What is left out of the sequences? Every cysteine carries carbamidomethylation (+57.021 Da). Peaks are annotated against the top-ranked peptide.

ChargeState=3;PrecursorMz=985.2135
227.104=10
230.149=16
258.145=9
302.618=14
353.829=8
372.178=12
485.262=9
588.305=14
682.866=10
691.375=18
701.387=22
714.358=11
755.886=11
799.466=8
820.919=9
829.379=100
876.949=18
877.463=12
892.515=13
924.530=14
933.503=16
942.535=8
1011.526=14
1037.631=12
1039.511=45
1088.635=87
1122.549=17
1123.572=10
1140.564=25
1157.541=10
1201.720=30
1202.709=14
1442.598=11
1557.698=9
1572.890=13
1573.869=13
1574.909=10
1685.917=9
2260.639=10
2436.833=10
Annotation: 892.515 = y7 | 1088.635 = y9 +PV | 1201.720 = y10 +L | 1572.890 = y13 +EEL | 714.358 = b7 | 829.379 = b8 +D | 1039.511 = b10 +PI | 1140.564 = b11 +T | 691.375 = b13++ +KI | 933.503 = b17++ | 258.145 = y2-NH3 | 1122.549 = b11-H2O | 682.866 = b13-NH3++ | 1011.526 = a10 | 230.149 = internal-TK | 372.178 = internal-IEE | 485.262 = internal-IEEL | 588.305 = internal-PVYVE | 701.387 = internal-PVYVEL
Assignment: ADRGQSVDPITKIEELLPVYVELLQK [fairly confident]
PTMs: none
Molecular formula: C133H221N33O42
Error: +0.5 ppm
Cleavages seen: 8 of 25
From protein: 5-methyltetrahydropteroyltriglutamate--homocysteine S-methyltransferase (ASPBRDRAFT_31046, A0A1L9UI03)
Taxon: Aspergillus brasiliensis
Measured neutral mass: 2952.619 Da
Order taken from the database: A1-V7, P9-I10, K12-I13, E14-L16, P18-V19, Y20-K26

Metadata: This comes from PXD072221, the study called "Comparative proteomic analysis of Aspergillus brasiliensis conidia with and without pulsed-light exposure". Species sampled: Aspergillus brasiliensis CBS 101740. The sample: strain: CBS 101740; material: conidia; treatment: untreated control; dose: 0 J/cm2. The proteins underwent trypsin digestion. Recorded on Q Exactive HF.